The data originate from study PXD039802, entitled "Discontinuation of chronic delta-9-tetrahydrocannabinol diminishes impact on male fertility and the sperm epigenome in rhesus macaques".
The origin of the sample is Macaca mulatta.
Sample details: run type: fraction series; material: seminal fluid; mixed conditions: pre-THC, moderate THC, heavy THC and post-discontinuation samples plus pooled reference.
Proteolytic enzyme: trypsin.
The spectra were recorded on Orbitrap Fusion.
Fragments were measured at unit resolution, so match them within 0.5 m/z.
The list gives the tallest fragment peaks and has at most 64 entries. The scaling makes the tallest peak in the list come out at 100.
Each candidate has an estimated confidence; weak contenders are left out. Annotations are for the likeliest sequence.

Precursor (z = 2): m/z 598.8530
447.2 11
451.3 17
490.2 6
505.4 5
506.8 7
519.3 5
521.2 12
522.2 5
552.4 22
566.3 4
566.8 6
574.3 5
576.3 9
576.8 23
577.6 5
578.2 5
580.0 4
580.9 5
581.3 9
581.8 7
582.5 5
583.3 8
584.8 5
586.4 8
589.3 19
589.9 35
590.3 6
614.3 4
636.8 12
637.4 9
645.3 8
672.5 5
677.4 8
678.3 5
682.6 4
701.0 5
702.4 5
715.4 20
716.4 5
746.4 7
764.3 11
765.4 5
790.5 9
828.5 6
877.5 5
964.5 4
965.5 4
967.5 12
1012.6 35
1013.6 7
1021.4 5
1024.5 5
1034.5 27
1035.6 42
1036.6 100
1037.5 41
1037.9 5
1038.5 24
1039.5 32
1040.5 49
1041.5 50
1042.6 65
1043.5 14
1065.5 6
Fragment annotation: y8 = 790.5, b5 = 764.3, b6 +L = 877.5, b8 +GS = 1021.4, b5-H2O = 746.4, y7 or b4 = 677.4, prec-H2O^2 = 589.3, b5+i = 765.4
Assignment: (tmtpro)-TISASLGSR as its M+1 isotope (75%)
Precursor neutral mass: 1195.691 Da (M+1 peak)